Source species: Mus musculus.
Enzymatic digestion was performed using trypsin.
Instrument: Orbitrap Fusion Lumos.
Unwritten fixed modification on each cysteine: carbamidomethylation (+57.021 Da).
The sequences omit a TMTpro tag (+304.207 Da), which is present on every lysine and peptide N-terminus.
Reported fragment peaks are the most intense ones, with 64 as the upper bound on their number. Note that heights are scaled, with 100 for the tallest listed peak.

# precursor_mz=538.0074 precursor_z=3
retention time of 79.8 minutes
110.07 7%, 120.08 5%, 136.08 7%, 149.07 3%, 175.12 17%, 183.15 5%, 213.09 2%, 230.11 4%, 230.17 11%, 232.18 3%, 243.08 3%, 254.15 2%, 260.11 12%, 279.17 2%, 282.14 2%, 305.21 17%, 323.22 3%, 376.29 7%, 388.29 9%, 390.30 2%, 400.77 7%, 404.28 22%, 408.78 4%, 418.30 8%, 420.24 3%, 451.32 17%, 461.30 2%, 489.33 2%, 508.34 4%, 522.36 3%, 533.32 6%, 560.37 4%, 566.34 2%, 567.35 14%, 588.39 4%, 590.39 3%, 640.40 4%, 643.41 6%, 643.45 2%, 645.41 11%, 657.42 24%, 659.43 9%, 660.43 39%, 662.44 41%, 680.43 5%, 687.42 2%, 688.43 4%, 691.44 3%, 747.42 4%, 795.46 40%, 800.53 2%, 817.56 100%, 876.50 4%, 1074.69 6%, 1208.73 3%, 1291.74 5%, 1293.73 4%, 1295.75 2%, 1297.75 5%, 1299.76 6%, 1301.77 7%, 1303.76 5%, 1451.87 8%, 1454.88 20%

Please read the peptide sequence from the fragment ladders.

A precursor at m/z 538.0074 with charge 3+ means a neutral mass of 1611.000 Da.

y ladder, read from the C-terminal end, beginning with water plus a proton (19.018):
y1 175.12: +156.10 = R
y(n) 817.56: +642.44 = a stretch of undetermined residues
y(n) 1208.73: +391.17 = a stretch of undetermined residues
From the last y ion up to MH+: 403.28 = V with the terminal +304.21

b series read N-terminus first; origin at a proton (1.007):
b1 404.28: +403.27 = V with the terminal +304.21
b2 567.35: +163.07 = Y
b3 680.43: +113.08 = L/I
b4 795.46: +115.03 = D

Putting the steps together: VYLD(642.44 Da)R. This is not a full sequence. Leu and Ile weigh the same, so both are written L.

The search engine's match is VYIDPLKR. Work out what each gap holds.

Gap 642.44 -> PLK[TMTpro] (642.439)
Whole peptide: calculated 1611.001 Da, measured 1611.000.

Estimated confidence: 99%
Fragment assignments: 817.56: y4; 795.46: b4; 404.28: b1; 305.21: intact tag; 175.12: y1; 567.35: b2; 136.08: Imm-Y; 376.29: a1; 400.77: y4-NH3++; 680.43: b3; 1208.73: y7; 590.39: y2-NH3; 800.53: y4-NH3; 643.45: internal PLK